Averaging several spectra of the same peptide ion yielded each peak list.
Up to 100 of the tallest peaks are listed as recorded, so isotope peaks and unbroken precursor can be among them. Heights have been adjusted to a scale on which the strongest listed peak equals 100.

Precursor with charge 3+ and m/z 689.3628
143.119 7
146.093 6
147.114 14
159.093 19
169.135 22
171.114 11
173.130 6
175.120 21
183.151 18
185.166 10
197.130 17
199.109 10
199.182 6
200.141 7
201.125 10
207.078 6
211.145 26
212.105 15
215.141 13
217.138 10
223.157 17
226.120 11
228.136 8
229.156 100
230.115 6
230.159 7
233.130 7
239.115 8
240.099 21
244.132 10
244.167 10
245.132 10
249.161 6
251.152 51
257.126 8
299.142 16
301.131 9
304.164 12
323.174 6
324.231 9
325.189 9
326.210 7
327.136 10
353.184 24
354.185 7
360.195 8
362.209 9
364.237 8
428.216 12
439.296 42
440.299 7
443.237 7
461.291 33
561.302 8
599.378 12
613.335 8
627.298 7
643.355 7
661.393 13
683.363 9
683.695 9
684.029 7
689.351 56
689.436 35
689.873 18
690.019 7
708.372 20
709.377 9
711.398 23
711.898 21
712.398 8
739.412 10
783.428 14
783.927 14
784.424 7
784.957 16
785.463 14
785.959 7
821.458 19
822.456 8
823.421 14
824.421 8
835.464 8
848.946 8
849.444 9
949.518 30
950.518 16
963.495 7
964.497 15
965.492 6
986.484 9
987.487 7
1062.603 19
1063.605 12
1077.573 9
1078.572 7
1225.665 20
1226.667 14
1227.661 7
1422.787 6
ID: QQLMGSPVYIQIFKEER
Est. probability: 99%
Elemental formula: C93H148N24O27S | Theoretical neutral mass: 2065.0666 Da | Matched intensity: 34% | Bonds covered: 12 of 16 | From protein: Putative L,D-transpeptidase YafK (yafK, P0AA99) | Residues: 37-53 | Organism: Escherichia coli
Fragment matches: 949.518 is y_7, 353.184 is b_3-NH3, 711.398 is y_11++, 240.099 is b_2-NH3, 175.120 is y_1, 711.898 is y_11++ isotope, 1225.665 is y_9, 708.372 is y_5, 1062.603 is y_8, 821.458 is y_6, 950.518 is y_7 isotope, 823.421 is b_8-H2O, 783.927 is y_13++ isotope, 783.428 is y_13++, 1226.667 is y_9 isotope, 1063.605 is y_8 isotope, 304.164 is y_2, 709.377 is y_5 isotope, 986.484 is b_9-H2O, 849.444 is y_14++ isotope, 683.695 is precursor-H2O+++ isotope, 683.363 is precursor-H2O+++, 712.398 is y_11++ 2nd isotope, 257.126 is b_2, 848.946 is y_14++, 239.115 is b_2-H2O, 561.302 is y_4, 360.195 is int(PVY), 824.421 is b_8-H2O isotope, 613.335 is y_9++, 822.456 is y_6 isotope, 627.298 is b_6-H2O, 354.185 is b_3-NH3 isotope, 784.424 is y_13++ 2nd isotope, 684.029 is precursor-H2O+++ 2nd isotope, 987.487 is b_9-H2O isotope, 1227.661 is y_9 2nd isotope

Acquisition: The sample was sourced from Escherichia coli. Dissociation method: HCD.